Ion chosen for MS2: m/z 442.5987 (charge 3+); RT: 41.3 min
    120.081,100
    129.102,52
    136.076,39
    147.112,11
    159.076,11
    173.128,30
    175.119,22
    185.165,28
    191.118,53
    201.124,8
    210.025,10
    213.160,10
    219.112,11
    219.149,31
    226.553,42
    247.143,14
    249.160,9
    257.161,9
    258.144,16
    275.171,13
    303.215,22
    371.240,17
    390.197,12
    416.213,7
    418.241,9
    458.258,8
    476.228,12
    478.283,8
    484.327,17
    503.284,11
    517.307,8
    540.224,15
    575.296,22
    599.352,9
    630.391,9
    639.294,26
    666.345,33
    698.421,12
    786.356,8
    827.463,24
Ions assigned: y1+ at 175.119; y3+ at 371.240; y4+ at 484.327; y5+ at 599.352; y6+ at 698.421; y7+ at 827.463; b2+ at 213.160; y2-NH3+ at 257.161; a2+ at 185.165
Interpretation: VLASKEVDIPVR [99%]
PTMs: none; Elemental formula: C59H104N16O18; Error: +2.1 ppm; Matched intensity: 18%; Bond coverage: 7 of 11; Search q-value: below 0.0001; Species: Fervidobacterium pennivorans; Observed mass: 1324.774 Da; Termini: one end was not made by the enzyme; Order not shown by the fragments: V1-L2, A3-K5, P10-V11

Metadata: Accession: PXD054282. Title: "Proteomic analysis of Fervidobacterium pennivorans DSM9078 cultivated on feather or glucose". Taxonomy: Fervidobacterium pennivorans DSM 9078. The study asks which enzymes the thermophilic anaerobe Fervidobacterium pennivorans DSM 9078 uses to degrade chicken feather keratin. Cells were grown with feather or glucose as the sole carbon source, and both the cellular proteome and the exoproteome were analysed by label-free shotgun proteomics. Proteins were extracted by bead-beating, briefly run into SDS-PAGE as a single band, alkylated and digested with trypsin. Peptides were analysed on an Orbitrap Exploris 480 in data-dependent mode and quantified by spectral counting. Experimental condition: strain: DSM 9078; genome: CP003260. The digest was prepared with trypsin. The instrument was Orbitrap Exploris 480.